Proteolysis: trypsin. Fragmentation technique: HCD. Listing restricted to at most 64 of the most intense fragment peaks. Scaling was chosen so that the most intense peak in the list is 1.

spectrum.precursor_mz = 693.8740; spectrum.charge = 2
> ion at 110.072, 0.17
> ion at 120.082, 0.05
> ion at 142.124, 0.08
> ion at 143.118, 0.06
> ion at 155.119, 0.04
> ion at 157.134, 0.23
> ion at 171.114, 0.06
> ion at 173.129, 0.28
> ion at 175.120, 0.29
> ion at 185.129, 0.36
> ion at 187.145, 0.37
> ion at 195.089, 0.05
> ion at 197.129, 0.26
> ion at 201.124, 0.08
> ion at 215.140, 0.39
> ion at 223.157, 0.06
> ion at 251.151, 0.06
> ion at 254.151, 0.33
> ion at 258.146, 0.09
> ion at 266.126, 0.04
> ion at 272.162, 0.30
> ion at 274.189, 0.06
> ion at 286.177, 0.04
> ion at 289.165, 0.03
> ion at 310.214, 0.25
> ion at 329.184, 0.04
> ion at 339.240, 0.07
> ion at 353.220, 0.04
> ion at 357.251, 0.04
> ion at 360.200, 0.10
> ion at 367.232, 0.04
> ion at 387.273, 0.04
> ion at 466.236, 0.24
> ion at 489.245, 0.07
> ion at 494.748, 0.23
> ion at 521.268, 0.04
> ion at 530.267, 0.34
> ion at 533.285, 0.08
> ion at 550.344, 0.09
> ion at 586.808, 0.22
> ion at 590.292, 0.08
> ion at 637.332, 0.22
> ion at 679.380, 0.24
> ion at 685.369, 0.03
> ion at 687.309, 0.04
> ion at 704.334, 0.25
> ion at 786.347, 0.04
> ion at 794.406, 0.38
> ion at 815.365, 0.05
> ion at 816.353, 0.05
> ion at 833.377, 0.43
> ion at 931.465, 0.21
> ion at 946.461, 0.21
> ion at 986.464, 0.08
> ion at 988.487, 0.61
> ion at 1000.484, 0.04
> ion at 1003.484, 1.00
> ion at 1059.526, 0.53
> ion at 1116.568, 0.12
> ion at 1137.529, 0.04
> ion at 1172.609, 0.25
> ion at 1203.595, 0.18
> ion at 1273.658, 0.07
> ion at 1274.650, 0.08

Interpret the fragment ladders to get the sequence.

The neutral mass of the precursor (m/z 693.8740, 2+) is 1385.733 Da.

Take water plus a proton (19.018) as the start and read the y series from the C-terminus:
y1 175.120: +156.102 = R
y2 274.189: +99.069 = V
y3 387.273: +113.084 = L/I
y5 679.380: +292.107 = a mass that would fit E + Y
y6 794.406: +115.026 = D
y7 931.465: +137.059 = H
y8 988.487: +57.022 = G
y9 1059.526: +71.039 = A
y10 1172.609: +113.083 = L/I
y11 1273.658: +101.049 = T
Subtracting the last y ion from MH+: 113.08 = L/I

b series, read from the N-terminus, starting from a proton (1.007):
b2 215.140: +214.133 = a mass that would fit L/I + T
b(n) 1000.484: +785.344 = a gap, left open
What remains between the final b ion and the whole peptide (MH+, less water)? 368.25 = a gap, left open

Combined: LTLAGHD(292.107 Da)LVR. These steps give only the mass of each gap. L is written for L/I.

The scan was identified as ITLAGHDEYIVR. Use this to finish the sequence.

292.107 Da is EY, whose residues add up to 292.106.
Total: 1385.730 Da calculated, 1385.733 Da from the precursor.

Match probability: 0.99
Ion assignments: y1 +R (175.120); y2 +V (274.189); y3 +I (387.273); y5 +EY (679.380); y6 +D (794.406); y7 +H (931.465); y7++ (466.236); y8 +G (988.487); y8++ (494.748); y9 +A (1059.526); y9++ (530.267); y10 +L (1172.609); y10++ (586.808); y11 +T (1273.658); y11++ (637.332); b2 +IT (215.140); b9 (1000.484); b2-H2O (197.129); b3-H2O (310.214); a2 (187.145); int. GH (195.089); int. AGH (266.126); int. TLA (286.177); Imm-H (110.072)
Another precursor seems to contribute: LASIGLENTEANR/2 at m/z 694.36, with b2 (185.129); b3 (272.162); y2 (289.165); y3 (360.200); y4 (489.245); y5 (590.292); y6 (704.334); y7 (833.377); y8 (946.461); y9 (1003.484); y10 (1116.568); y11 (1203.595)